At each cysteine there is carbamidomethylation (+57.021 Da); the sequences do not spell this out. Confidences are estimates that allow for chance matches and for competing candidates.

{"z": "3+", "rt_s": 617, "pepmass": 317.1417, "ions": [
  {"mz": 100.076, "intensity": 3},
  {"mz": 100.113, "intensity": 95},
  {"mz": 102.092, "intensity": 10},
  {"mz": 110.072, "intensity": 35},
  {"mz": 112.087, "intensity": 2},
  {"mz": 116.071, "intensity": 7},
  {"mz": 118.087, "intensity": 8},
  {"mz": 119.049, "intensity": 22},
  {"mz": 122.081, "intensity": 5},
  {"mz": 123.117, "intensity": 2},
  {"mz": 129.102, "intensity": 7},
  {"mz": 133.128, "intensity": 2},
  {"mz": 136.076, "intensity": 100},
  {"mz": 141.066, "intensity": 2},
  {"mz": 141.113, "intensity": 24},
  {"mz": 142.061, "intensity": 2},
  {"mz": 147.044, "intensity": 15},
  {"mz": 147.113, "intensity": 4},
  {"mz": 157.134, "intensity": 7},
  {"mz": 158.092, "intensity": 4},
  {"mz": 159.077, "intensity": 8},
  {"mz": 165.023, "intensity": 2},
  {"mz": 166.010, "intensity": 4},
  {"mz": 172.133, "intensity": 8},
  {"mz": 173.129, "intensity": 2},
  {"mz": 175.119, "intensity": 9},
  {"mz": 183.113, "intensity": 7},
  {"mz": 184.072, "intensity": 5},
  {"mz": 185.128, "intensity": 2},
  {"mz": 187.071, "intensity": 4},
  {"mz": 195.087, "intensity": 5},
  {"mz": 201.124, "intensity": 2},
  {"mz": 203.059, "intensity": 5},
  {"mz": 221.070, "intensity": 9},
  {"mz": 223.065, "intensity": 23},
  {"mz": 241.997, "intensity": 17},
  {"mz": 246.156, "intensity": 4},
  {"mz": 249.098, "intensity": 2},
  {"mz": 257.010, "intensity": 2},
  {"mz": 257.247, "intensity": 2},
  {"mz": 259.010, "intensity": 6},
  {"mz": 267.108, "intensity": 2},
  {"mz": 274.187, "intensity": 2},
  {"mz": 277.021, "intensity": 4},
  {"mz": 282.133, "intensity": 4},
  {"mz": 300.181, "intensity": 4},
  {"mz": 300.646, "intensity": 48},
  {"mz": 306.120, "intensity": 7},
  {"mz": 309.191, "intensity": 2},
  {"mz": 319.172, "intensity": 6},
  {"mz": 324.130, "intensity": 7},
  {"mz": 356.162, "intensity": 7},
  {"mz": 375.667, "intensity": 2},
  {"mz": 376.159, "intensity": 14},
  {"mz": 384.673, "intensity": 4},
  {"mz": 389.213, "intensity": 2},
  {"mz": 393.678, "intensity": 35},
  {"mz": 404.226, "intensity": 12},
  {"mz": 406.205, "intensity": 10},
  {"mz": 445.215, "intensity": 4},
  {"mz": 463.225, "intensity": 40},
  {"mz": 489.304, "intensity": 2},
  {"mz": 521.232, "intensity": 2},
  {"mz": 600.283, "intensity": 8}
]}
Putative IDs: {"YGQ(deam)HGSGSR": 0.99}
Modified residues: deamidation on Q3; Chemical formula: C38H56N14O15; Calculated monoisotopic mass: 948.4050 Da; Bond coverage: 6 of 8; Neutral mass: 948.403 Da
Ion assignments: 175.119 = y_1 | 319.172 = y_3 | 406.205 = y_4 | 463.225 = y_5 | 600.283 = y_6 | 300.646 = y_6^2+ | 393.678 = y_8^2+ | 158.092 = y_1-NH3 | 445.215 = y_5-H2O | 356.162 = y_7-H2O^2+ | 384.673 = y_8-H2O^2+ | 159.077 = int GQ(deam)-CO | 187.071 = int GQ(deam) | 195.087 = int HG | 267.108 = int Q(deam)H | 324.130 = int GQ(deam)H | 110.072 = imm. H | 112.087 = imm. R-NH3 | 136.076 = imm. Y

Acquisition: This one is from Homo sapiens. Triple SILAC Kit225 lysates combined, anti-pTyr (4G10, p-Tyr-100) immunoprecipitation, SDS-PAGE slices, in-gel trypsin digestion, optional TiO2 phosphopeptide enrichment; nano-LC C18 140-min gradient, Q Exactive DDA HCD. Sample conditions: strain: Kit225; material: T-cells; silac mix: unstimulated (light), IL-2 5 min (medium), IL-15 5 min (heavy); method: triple SILAC, Q Exactive; extract: phosphotyrosine immunoprecipitation. The spectra were recorded with HCD fragmentation.